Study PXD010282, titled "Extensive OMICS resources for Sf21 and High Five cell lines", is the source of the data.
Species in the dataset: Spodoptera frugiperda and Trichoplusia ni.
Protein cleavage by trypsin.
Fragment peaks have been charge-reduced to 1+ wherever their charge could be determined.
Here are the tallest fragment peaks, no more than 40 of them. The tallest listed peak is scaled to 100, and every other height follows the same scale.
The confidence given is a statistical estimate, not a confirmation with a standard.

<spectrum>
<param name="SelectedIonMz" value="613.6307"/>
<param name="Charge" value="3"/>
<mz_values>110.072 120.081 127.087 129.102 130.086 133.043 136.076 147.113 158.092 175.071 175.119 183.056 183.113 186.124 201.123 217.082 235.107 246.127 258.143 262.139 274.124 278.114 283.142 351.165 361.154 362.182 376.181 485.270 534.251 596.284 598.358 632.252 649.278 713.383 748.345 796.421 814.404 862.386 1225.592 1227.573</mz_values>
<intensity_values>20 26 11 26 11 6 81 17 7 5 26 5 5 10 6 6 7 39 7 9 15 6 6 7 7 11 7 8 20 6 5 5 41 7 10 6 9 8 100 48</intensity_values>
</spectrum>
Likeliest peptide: KENLLDTYNVN[+0.9840]GTNDK, near certain
Formula: C77H123N21O31
Error: +0.5 ppm
Cleavages seen: 11 of 15
Observed mass: 1837.870 Da
Order not fixed by the main ion series: K1-E2, N3-L4, T7-Y8, G12-T13
Fragment annotation:
y1-H2O 129.102
y1-NH3 130.086
Imm-Y 136.076
y1 147.113
b2 258.143
y2 262.139
y3 376.181
b4 485.270
y5 534.251
b5 598.358
y6-NH3 632.252
y6 649.278
b6 713.383
y7 748.345
b7-H2O 796.421
y8 862.386